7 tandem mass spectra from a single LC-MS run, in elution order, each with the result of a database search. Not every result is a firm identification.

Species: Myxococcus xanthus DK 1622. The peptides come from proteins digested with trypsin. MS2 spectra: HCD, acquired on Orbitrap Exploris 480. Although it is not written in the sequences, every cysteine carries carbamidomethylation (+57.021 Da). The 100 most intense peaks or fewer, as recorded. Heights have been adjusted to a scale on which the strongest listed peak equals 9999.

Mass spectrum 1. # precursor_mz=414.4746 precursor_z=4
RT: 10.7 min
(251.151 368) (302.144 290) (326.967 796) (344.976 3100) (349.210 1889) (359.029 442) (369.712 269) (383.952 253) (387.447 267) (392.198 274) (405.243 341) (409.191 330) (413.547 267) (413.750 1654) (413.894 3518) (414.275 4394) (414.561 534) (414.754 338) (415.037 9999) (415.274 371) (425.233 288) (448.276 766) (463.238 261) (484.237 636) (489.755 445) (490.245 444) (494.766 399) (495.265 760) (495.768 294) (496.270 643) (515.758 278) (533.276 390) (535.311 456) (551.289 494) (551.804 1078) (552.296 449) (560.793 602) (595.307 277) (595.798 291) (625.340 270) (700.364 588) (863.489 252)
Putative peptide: AALN(deam)KVHGAQESVTTK
Estimated confidence: moderate
Also possible: AALNKVHGAQ(deam)ESVTTK (very weak)
The site of the modification is ambiguous.
Peak identities, taking the likeliest candidate: 349.210 is y(3), 448.276 is y(4), 535.311 is y(5), 700.364 is y(13)^2, 560.793 is b(11)^2, 595.307 is b(12)-H2O^2, 595.798 is b(12)-NH3^2, 552.296 is prec^3

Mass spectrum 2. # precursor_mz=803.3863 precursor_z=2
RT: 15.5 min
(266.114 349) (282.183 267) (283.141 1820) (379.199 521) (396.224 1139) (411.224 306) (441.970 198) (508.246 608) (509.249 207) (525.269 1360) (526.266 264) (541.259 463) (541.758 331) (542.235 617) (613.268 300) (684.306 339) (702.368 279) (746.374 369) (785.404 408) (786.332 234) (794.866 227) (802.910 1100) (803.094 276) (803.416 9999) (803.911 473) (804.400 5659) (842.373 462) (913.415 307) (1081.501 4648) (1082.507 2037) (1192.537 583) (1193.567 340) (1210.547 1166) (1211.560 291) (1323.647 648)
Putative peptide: NPALEPAASAAANQGSH
Estimated confidence: very strong
Also possible: -
Explained intensity: 50%; Bond coverage: 9 of 16; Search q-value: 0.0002
Peak identities: 542.235 is y(5), 613.268 is y(6), 684.306 is y(7), 842.373 is y(9), 913.415 is y(10), 1081.501 is y(12), 541.259 is y(12)^2, 1210.547 is y(13), 1323.647 is y(14), 746.374 is y(16)^2, 283.141 is b(3), 396.224 is b(4), 525.269 is b(5), 1192.537 is y(13)-H2O, 266.114 is b(3)-NH3, 379.199 is b(4)-NH3, 508.246 is b(5)-NH3, 794.866 is prec-NH3^2, 282.183 is int. PAL, 411.224 is int. PALE, 509.249 is b(5)-NH3 isotope, 541.758 is y(12)^2 isotope, 1082.507 is y(12) isotope, 1211.560 is y(13) isotope

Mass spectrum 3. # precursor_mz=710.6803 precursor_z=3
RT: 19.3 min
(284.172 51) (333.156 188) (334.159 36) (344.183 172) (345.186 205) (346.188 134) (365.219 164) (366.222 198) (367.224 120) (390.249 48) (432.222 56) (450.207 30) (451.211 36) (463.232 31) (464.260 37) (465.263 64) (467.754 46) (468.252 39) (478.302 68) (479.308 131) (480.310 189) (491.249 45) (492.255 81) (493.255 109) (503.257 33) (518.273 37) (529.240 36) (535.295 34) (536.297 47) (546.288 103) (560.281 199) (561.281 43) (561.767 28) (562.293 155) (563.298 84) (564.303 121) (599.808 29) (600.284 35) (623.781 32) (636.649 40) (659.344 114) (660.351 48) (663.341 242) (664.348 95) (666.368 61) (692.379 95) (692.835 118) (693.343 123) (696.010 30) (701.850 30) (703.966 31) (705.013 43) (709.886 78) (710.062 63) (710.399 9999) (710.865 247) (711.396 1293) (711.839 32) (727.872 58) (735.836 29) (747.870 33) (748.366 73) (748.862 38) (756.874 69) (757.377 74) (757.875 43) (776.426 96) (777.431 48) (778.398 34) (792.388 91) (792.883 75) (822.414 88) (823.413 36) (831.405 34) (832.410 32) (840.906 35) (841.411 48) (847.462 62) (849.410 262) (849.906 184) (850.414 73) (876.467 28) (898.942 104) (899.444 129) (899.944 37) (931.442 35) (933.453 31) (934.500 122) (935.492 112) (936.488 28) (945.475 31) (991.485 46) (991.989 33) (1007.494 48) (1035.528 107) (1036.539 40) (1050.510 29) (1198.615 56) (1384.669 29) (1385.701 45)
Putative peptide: FGQVNAQGEYTSAITGDSKR as its M+1 isotope
Estimated confidence: very strong
Also possible: -
Explained intensity: 18%; Bond coverage: 14 of 19; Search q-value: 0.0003
Peak identities: 390.249 is y(3), 562.293 is y(5), 663.341 is y(6), 776.426 is y(7), 847.462 is y(8), 934.500 is y(9), 467.754 is y(9)^2, 1035.528 is y(10), 518.273 is y(10)^2, 1198.615 is y(11), 599.808 is y(11)^2, 1384.669 is y(13), 692.835 is y(13)^2, 756.874 is y(14)^2, 792.388 is y(15)^2, 849.410 is y(16)^2, 898.942 is y(17)^2, 991.485 is y(19)^2, 333.156 is b(3), 432.222 is b(4), 931.442 is b(9), 747.870 is y(14)-H2O^2, 748.366 is y(14)-NH3^2, 840.906 is y(16)-NH3^2, 529.240 is b(5)-NH3, 600.284 is b(6)-NH3, 334.159 is b(3) isotope, 468.252 is y(9)^2 isotope, 563.298 is y(5) isotope, 664.348 is y(6) isotope, 693.343 is y(13)^2 isotope, 748.862 is y(14)-NH3^2 isotope, 757.377 is y(14)^2 isotope, 757.875 is y(14)^2 2nd isotope, 777.431 is y(7) isotope, 841.411 is y(16)-NH3^2 isotope, 849.906 is y(16)^2 isotope, 850.414 is y(16)^2 2nd isotope, 899.444 is y(17)^2 isotope, 899.944 is y(17)^2 2nd isotope, 991.989 is y(19)^2 isotope, 1036.539 is y(10) isotope

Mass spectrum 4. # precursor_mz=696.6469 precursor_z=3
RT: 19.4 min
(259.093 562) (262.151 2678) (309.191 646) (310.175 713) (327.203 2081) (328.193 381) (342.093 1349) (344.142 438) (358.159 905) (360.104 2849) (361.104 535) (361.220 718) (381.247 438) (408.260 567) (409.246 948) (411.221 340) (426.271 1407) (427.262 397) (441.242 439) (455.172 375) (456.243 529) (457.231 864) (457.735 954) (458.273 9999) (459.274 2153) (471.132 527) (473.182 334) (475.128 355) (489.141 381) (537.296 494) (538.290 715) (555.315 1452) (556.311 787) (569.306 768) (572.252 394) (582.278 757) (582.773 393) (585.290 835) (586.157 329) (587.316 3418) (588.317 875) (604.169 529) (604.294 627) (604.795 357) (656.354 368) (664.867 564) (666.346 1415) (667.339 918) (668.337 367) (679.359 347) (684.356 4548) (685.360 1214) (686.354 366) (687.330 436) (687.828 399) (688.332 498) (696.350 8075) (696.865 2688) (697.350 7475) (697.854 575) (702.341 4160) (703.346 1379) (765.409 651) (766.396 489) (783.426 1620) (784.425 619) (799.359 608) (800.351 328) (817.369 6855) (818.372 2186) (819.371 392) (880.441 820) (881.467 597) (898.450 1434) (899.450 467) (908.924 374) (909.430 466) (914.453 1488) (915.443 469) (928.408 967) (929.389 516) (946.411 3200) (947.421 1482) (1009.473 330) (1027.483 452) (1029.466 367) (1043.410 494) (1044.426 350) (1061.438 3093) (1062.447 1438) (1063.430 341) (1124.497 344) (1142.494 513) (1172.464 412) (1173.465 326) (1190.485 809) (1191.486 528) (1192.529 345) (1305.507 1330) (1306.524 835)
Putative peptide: QVVVEEVDEDEDDEPVSR
Estimated confidence: very strong
Also possible: -
Explained intensity: 66%; Bond coverage: 14 of 17; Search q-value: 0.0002
Peak identities: 262.151 is y(2), 361.220 is y(3), 458.273 is y(4), 587.316 is y(5), 702.341 is y(6), 817.369 is y(7), 946.411 is y(8), 1061.438 is y(9), 1190.485 is y(10), 1305.507 is y(11), 327.203 is b(3), 426.271 is b(4), 555.315 is b(5), 684.356 is b(6), 783.426 is b(7), 898.450 is b(8), 441.242 is y(4)-NH3, 569.306 is y(5)-H2O, 799.359 is y(7)-H2O, 928.408 is y(8)-H2O, 929.389 is y(8)-NH3, 1172.464 is y(10)-H2O, 309.191 is b(3)-H2O, 310.175 is b(3)-NH3, 408.260 is b(4)-H2O, 409.246 is b(4)-NH3, 538.290 is b(5)-NH3, 666.346 is b(6)-H2O, 765.409 is b(7)-H2O, 766.396 is b(7)-NH3, 880.441 is b(8)-H2O, 259.093 is int. EE, 342.093 is int. DED-H2O, 358.159 is int. VEE, 360.104 is int. DED, 457.231 is int. VVEE, 475.128 is int. DEDD, 361.104 is int. DED isotope, 459.274 is y(4) isotope, 588.317 is y(5) isotope, 685.360 is b(6) isotope, 703.346 is y(6) isotope, 784.425 is b(7) isotope, 818.372 is y(7) isotope, 819.371 is y(7) 2nd isotope, 899.450 is b(8) isotope, 947.421 is y(8) isotope, 1062.447 is y(9) isotope, 1173.465 is y(10)-H2O isotope, 1191.486 is y(10) isotope

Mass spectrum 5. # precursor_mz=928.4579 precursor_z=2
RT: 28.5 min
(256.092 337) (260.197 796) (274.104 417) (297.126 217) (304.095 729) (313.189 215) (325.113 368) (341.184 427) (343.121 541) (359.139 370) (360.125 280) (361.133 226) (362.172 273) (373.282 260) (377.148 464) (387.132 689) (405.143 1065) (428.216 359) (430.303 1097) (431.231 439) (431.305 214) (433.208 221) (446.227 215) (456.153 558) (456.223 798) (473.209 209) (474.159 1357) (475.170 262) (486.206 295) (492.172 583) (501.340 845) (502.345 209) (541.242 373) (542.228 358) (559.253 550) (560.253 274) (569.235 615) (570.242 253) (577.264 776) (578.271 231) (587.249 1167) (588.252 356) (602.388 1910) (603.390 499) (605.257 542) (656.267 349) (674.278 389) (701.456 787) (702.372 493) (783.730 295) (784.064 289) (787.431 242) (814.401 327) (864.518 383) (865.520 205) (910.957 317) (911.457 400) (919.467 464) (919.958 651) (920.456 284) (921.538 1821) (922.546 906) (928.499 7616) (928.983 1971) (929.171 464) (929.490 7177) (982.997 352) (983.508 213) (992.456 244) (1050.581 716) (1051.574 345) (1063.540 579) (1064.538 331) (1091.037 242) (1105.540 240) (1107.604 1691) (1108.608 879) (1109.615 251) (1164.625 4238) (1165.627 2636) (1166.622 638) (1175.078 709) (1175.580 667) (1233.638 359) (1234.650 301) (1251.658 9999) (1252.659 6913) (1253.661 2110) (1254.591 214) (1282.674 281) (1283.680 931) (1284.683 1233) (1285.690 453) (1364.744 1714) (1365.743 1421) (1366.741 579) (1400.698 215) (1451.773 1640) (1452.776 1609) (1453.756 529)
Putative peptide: MDGTSISGGEGYVTAGLLK
Estimated confidence: very strong
Also possible: -
Explained intensity: 59%; Bond coverage: 15 of 18; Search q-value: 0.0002
Peak identities: 260.197 is y(2), 373.282 is y(3), 430.303 is y(4), 501.340 is y(5), 602.388 is y(6), 701.456 is y(7), 864.518 is y(8), 921.538 is y(9), 1050.581 is y(10), 1107.604 is y(11), 1164.625 is y(12), 1251.658 is y(13), 1364.744 is y(14), 1451.773 is y(15), 304.095 is b(3), 405.143 is b(4), 492.172 is b(5), 605.257 is b(6), 1233.638 is y(13)-H2O, 387.132 is b(4)-H2O, 587.249 is b(6)-H2O, 674.278 is b(7)-H2O, 377.148 is a(4), 577.264 is a(6), 256.092 is int. DGT-H2O, 274.104 is int. DGT, 361.133 is int. DGTS, 431.305 is y(4) isotope, 502.345 is y(5) isotope, 578.271 is a(6) isotope, 588.252 is b(6)-H2O isotope, 603.390 is y(6) isotope, 865.520 is y(8) isotope, 922.546 is y(9) isotope, 1108.608 is y(11) isotope, 1109.615 is y(11) 2nd isotope, 1165.627 is y(12) isotope, 1166.622 is y(12) 2nd isotope, 1234.650 is y(13)-H2O isotope, 1252.659 is y(13) isotope, 1253.661 is y(13) 2nd isotope, 1365.743 is y(14) isotope, 1366.741 is y(14) 2nd isotope, 1452.776 is y(15) isotope

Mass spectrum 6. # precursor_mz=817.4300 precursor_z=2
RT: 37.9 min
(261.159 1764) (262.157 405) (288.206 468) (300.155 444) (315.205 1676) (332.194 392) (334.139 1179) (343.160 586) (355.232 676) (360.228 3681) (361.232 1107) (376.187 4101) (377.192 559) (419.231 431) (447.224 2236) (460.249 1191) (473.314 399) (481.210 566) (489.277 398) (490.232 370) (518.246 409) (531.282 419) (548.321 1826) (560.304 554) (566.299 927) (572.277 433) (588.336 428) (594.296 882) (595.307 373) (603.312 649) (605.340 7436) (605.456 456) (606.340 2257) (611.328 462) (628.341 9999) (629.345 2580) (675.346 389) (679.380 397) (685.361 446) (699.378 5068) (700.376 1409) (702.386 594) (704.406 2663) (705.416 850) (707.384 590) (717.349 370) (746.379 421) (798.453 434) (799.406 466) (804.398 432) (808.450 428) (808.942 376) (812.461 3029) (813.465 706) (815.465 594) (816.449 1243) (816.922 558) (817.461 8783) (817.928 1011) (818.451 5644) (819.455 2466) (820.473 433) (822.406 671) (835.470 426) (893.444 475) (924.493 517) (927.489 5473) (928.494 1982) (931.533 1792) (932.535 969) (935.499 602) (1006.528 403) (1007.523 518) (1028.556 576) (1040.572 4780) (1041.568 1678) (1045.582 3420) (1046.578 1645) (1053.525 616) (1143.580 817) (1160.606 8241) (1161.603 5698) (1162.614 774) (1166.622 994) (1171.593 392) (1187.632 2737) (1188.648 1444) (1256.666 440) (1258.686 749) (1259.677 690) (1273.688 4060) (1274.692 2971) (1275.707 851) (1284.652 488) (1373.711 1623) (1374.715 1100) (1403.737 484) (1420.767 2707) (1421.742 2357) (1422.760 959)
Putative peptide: FLDAFLDLAPAPTSR
Estimated confidence: very strong
Also possible: -
Explained intensity: 38%; Bond coverage: 10 of 14; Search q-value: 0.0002
Peak identities: 460.249 is y(4), 531.282 is y(5), 628.341 is y(6), 699.378 is y(7), 812.461 is y(8), 927.489 is y(9), 1040.572 is y(10), 1187.632 is y(11), 1258.686 is y(12), 1373.711 is y(13), 261.159 is b(2), 376.187 is b(3), 447.224 is b(4), 594.296 is b(5), 707.384 is b(6), 822.406 is b(7), 935.499 is b(8), 1006.528 is b(9), 804.398 is b(7)-H2O, 419.231 is a(4), 566.299 is a(5), 679.380 is a(6), 300.155 is int. LDA, 332.194 is int. AFL, 334.139 is int. DAF, 377.192 is b(3) isotope, 629.345 is y(6) isotope, 700.376 is y(7) isotope, 813.465 is y(8) isotope, 928.494 is y(9) isotope, 1041.568 is y(10) isotope, 1374.715 is y(13) isotope

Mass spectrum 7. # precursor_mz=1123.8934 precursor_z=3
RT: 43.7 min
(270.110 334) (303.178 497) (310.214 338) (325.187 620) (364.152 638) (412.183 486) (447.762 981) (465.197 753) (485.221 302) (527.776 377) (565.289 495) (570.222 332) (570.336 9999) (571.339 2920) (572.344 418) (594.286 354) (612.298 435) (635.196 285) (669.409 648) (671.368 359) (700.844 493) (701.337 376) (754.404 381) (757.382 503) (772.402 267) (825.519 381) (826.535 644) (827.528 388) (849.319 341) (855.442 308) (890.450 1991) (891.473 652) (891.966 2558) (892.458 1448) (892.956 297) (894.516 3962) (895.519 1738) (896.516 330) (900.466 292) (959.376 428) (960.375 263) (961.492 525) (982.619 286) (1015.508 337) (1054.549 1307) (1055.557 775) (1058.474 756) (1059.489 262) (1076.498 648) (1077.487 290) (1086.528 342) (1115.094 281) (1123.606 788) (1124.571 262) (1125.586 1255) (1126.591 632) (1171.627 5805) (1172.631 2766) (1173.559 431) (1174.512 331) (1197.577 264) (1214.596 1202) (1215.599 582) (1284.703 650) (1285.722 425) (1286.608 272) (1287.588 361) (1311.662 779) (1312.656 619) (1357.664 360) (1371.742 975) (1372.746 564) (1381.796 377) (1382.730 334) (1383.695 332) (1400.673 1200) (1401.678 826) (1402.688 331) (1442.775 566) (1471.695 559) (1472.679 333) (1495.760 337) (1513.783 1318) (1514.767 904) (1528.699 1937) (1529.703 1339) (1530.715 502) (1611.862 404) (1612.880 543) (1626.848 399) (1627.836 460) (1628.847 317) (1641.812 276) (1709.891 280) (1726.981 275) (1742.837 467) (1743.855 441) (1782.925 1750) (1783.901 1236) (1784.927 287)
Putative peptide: LLTDDLTQDAQWLITLGCGEACPQVPGLQR as its M+1 isotope
Estimated confidence: very strong
Also possible: -
Explained intensity: 51%; Bond coverage: 19 of 29; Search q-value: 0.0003
Peak identities: 303.178 is y(2), 570.336 is y(5), 669.409 is y(6), 894.516 is y(8), 447.762 is y(8)^2, 1054.549 is y(9), 527.776 is y(9)^2, 1125.586 is y(10), 1311.662 is y(12), 1471.695 is y(13), 1528.699 is y(14), 1641.812 is y(15), 1742.837 is y(16), 671.368 is b(6), 772.402 is b(7), 900.466 is b(8), 1015.508 is b(9), 1086.528 is b(10), 1214.596 is b(11), 1400.673 is b(12), 1513.783 is b(13), 1626.848 is b(14), 310.214 is b(3)-H2O, 754.404 is b(7)-H2O, 1197.577 is b(11)-NH3, 1495.760 is b(13)-H2O, 1709.891 is b(15)-H2O, 325.187 is int. PQV, 485.221 is int. CPQV, 571.339 is y(5) isotope, 572.344 is y(5) 2nd isotope, 895.519 is y(8) isotope, 896.516 is y(8) 2nd isotope, 1055.557 is y(9) isotope, 1126.591 is y(10) isotope, 1215.599 is b(11) isotope, 1312.656 is y(12) isotope, 1401.678 is b(12) isotope, 1402.688 is b(12) 2nd isotope, 1529.703 is y(14) isotope, 1530.715 is y(14) 2nd isotope, 1743.855 is y(16) isotope